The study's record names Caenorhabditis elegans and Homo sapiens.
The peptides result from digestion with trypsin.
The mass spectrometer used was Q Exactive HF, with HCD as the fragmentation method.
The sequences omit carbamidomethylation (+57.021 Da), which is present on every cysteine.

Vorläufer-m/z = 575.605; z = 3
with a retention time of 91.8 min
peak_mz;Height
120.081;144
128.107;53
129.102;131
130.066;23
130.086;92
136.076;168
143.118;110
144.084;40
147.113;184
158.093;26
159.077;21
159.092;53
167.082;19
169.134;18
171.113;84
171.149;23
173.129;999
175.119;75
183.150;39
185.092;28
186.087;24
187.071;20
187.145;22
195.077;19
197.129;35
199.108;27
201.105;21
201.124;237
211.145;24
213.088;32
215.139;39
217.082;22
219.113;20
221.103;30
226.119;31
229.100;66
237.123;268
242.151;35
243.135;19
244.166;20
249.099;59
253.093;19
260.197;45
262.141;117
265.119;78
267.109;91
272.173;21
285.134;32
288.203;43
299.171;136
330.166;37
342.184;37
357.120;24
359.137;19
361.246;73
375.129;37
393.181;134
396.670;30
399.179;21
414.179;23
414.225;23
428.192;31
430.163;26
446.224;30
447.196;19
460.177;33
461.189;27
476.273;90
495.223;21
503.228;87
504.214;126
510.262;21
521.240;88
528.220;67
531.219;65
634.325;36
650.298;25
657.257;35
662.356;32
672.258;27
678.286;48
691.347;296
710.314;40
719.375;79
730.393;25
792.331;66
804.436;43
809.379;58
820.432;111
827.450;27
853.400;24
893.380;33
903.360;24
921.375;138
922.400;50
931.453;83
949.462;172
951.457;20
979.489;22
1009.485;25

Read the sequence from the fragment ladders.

The precursor m/z of 575.605 at charge 3+ translates to a neutral mass of 1723.793 Da.

y series, read from the C-terminus, beginning at water plus a proton (19.018):
y1 147.113: +128.095 = K
y2 262.141: +115.028 = D
y3 393.181: +131.040 = M
y4 521.240: +128.059 = Q
y5 634.325: +113.085 = L/I
y6 691.347: +57.022 = G
y7 804.436: +113.089 = L/I
Step from the last y ion to MH+: 920.36 = a gap that this step does not resolve

From a start of one proton (1.007), the b ions read from the N-terminal end:
b2 265.119: +264.112 = maybe T + Y; order not shown
b4 531.219: +266.100 = maybe E + H; order not shown
b5 678.286: +147.067 = F
b6 792.331: +114.045 = N
b7 921.375: +129.044 = E

From these steps alone: {264.112}{266.100}FNELGLQMDK. Any L could be I.

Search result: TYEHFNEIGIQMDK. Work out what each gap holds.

264.112: TY, 264.111 by calculation
266.100: EH, 266.102 by calculation
Peptide mass: 1723.788 Da (calculated).

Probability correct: 0.99
What each peak is:
691.347,y6
237.123,a2
147.113,y1
136.076,imm Y
120.081,imm F
921.375,b7
299.171,int GIQ
393.181,y3
129.102,y1-H2O
504.214,y4-NH3
262.141,y2
130.086,y1-NH3
521.240,y4
503.228,y4-H2O
265.119,b2
528.220,int EHFN
792.331,b6
531.219,b4
678.286,b5
804.436,y7
634.325,y5
893.380,a7
396.670,b6²⁺
461.189,b7²⁺
650.298,a5
903.360,b7-H2O
414.179,int EHF
399.179,int HFN